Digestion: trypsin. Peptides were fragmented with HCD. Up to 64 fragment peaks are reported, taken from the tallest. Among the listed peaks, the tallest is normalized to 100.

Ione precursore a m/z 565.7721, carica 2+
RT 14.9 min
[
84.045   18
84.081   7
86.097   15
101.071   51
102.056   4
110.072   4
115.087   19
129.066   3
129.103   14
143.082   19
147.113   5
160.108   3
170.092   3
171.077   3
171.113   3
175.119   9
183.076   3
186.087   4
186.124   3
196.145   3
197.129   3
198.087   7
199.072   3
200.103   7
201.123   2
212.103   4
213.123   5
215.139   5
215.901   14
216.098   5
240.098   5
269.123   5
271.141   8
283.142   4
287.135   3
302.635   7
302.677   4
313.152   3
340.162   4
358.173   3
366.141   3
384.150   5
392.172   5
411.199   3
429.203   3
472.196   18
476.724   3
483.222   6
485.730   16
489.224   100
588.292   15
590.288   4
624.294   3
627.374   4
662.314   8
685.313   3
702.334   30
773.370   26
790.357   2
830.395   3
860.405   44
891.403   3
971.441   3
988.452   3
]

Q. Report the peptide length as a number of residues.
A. The peptide has 11 residues.

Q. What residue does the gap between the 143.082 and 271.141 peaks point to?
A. Difference 128.059, in line with glutamine (Q) (residue mass 128.059).

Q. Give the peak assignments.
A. imm. Q-NH3 = 84.045, imm. Q = 101.071, a2 = 115.087, b2 = 143.082, y1 = 175.119, internal AN = 186.087, internal VP = 197.129, internal QS-H2O = 198.087, internal AQ = 200.103, internal QS = 216.098, internal AQS-H2O = 269.123, b3 = 271.141, internal AQS = 287.135, b4-H2O = 340.162, b4 = 358.173, y3 = 392.172, b5-H2O = 411.199, y4-NH3 = 472.196, y9-H2O 2+ = 485.730, y4 = 489.224, y5 = 588.292, y6-NH3 = 685.313, y6 = 702.334, y7 = 773.370, y8 = 860.405, y9-NH3 = 971.441, y9 = 988.452

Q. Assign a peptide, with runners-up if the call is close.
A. AAQSANVPGC(+57.02)R
Conf.: 99%
Runners-up: none

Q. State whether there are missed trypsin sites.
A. It has none.